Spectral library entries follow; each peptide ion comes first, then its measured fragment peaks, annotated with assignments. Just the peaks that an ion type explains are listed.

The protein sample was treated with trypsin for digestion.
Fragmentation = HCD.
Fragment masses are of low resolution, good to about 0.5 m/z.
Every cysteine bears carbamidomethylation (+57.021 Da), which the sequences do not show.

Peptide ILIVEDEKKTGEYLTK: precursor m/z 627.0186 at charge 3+
227.2(999) <b(2)>
248.2(321) <y(2)>
340.2(80) <b(3)>
344.3(72) <y(3)-NH3>
361.3(97) <y(3)>
524.3(135) <y(4)>
599.3(127) <y(10)^2>
656.3(44) <y(11)^2>
710.4(128) <y(6)>
711.4(69) <y(6) isotope>
721.3(103) <y(12)^2>
770.4(193) <y(13)^2>
811.5(237) <y(7)>
827.0(168) <y(14)^2>
883.6(50) <y(15)^2>
921.5(52) <y(8)-H2O>
939.6(227) <y(8)>
1067.6(72) <y(9)>
Confidence: 0.99

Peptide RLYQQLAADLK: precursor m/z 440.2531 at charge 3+
242.2(331) <a(2) or y(2)-H2O>
260.2(962) <y(2)>
270.2(662) <b(2)>
281.4(159) <b(4)^2>
375.1(235) <y(3)>
405.3(368) <a(3)>
433.3(999) <b(3)>
434.3(192) <b(3) isotope>
446.3(338) <y(4)>
447.4(77) <y(4) isotope>
517.3(919) <y(5)>
533.3(136) <a(4)>
544.3(141) <b(4)-NH3>
561.3(885) <b(4)>
630.4(411) <y(6)>
689.4(635) <b(5)>
690.4(208) <b(5) isotope>
Confidence: 0.99